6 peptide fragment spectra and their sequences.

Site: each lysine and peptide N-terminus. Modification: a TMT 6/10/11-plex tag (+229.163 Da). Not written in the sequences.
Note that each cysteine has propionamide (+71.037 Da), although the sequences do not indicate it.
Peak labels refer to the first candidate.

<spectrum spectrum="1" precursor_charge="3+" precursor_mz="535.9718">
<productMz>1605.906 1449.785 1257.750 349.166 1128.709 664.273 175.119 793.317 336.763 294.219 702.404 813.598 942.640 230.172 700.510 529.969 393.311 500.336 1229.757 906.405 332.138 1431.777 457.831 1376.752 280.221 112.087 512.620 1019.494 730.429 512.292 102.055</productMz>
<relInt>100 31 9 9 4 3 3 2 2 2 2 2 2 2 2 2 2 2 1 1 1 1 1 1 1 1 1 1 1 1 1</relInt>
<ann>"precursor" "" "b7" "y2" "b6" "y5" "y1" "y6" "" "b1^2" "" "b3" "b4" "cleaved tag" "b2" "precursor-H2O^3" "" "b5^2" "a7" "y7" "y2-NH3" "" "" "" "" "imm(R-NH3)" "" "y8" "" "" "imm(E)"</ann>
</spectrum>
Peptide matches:
1. KLLEGEECR | 99%
Modified residues: only the fixed ones
Error: -1.6 ppm
Order not shown by the fragments: none

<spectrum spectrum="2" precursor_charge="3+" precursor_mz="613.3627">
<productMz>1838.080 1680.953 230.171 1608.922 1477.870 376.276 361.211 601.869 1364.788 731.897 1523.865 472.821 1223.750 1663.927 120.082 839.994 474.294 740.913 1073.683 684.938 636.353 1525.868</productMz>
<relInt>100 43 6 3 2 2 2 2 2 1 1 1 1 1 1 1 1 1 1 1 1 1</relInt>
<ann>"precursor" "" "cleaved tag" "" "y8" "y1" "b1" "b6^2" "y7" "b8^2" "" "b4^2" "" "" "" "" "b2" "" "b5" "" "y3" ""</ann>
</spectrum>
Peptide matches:
1. MILKEEMEK | 90%
Modified residues: only the fixed ones
Error: +0.1 ppm
Species: Mus musculus
Order not shown by the fragments: L3-K4, M7-E8

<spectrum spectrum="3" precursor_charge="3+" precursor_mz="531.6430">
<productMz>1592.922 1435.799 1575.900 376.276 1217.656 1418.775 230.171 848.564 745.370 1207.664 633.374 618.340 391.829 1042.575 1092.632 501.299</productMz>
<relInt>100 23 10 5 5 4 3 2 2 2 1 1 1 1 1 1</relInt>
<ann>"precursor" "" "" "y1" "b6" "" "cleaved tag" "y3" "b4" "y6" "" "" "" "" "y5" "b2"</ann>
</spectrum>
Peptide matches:
1. RDEDKDK | 90%
Modified residues: only the fixed ones
Error: -4.2 ppm
Species: Mus musculus
Order not shown by the fragments: E3-D4, K5-D6

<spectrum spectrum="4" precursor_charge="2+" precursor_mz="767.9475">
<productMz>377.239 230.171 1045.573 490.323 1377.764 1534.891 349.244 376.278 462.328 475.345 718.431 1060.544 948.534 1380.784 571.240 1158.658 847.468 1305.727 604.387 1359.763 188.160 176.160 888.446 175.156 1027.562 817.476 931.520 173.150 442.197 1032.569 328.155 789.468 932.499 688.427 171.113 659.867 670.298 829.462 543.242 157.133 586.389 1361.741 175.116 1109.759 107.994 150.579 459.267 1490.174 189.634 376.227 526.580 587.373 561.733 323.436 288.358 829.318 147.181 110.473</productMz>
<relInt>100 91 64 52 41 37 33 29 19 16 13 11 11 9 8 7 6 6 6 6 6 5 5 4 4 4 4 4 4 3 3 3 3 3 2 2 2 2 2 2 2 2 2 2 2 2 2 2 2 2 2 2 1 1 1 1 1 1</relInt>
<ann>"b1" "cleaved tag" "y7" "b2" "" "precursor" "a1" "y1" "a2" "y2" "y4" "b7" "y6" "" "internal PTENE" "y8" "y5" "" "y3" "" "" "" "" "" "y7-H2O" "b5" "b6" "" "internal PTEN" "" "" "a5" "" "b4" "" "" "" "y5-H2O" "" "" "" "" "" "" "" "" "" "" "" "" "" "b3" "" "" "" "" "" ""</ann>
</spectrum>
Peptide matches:
1. FLPTENEVK | 99%
Modified residues: only the fixed ones
Error: -0.3 ppm
Species: Mus musculus
Order not shown by the fragments: none

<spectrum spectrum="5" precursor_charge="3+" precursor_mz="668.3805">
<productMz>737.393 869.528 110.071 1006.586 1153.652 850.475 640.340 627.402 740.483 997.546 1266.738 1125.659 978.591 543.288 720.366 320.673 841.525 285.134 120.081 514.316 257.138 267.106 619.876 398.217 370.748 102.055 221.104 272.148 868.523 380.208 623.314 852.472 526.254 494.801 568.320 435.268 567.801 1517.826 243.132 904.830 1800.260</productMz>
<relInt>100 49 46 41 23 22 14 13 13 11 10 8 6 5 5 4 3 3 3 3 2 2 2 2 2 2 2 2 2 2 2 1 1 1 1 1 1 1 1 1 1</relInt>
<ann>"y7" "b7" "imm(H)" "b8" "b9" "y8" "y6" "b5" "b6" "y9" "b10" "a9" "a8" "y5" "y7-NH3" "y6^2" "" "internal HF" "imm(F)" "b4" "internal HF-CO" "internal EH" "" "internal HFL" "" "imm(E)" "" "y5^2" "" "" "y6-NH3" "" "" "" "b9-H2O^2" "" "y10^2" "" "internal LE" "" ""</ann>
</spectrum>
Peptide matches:
1. GGLGLLEHFLPPPPSSR | 99%
Modified residues: only the fixed ones
Error: -0.3 ppm
Species: Mus musculus
Order not shown by the fragments: G1-G4, P13-R17

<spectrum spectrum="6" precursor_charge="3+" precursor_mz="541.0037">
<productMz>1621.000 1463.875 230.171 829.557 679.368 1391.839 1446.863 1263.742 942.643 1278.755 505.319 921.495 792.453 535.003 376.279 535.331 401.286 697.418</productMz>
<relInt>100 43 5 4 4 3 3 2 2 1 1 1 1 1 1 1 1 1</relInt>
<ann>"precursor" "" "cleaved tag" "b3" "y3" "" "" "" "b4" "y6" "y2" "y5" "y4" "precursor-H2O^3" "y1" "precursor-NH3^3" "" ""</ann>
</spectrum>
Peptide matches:
1. LKEICEK | 90%
Modified residues: only the fixed ones
Error: +0.2 ppm
Order not shown by the fragments: none

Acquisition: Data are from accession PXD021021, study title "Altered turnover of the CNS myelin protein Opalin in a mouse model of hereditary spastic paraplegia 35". The sample under study is from Mus musculus. The protease used was trypsin. What were the spectra measured on? LTQ Orbitrap Velos. Peaks come from MaxQuant's processed lists, in which most multiply charged fragments are given as 1+.